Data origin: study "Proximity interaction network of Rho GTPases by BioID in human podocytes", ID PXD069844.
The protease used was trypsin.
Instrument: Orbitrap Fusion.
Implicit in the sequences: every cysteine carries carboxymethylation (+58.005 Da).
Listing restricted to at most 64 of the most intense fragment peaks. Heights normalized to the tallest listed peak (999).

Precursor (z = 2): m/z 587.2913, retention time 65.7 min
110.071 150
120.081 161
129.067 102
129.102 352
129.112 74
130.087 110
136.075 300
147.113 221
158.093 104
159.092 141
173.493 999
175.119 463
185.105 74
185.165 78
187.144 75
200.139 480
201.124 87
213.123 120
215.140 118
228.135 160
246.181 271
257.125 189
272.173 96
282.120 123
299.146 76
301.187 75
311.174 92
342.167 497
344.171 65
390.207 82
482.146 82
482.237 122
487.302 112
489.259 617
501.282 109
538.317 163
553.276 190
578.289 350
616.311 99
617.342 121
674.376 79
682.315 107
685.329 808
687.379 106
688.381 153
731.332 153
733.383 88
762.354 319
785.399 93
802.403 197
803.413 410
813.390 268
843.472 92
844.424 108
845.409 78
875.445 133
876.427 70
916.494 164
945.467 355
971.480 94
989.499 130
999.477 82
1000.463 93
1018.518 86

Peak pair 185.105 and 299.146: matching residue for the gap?
The residue matching the gap of 114.041 is asparagine (N), residue mass 114.043.

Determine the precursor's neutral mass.
Result 1172.568 Da; calc: (m/z − 1.00728) × 2.

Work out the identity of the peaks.
y1-NH3 158.093
W immonium 159.092
y1 175.119
b1 185.105
b2-NH3 282.120
b2 299.146
y2-NH3 344.171
b4-NH3 482.237
y3 489.259
b5-NH3 553.276
p-H2O²⁺ 578.289
b6 685.329
y6 762.354
a7 785.399
b7 813.390
y7 875.445
y8-H2O 971.480
y8 989.499
b8 999.477

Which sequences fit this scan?
* (fo)-RNLSADQWR - strong, 85%

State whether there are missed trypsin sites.
1, after R1.

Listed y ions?
y1, y3, y6, y7 and y8.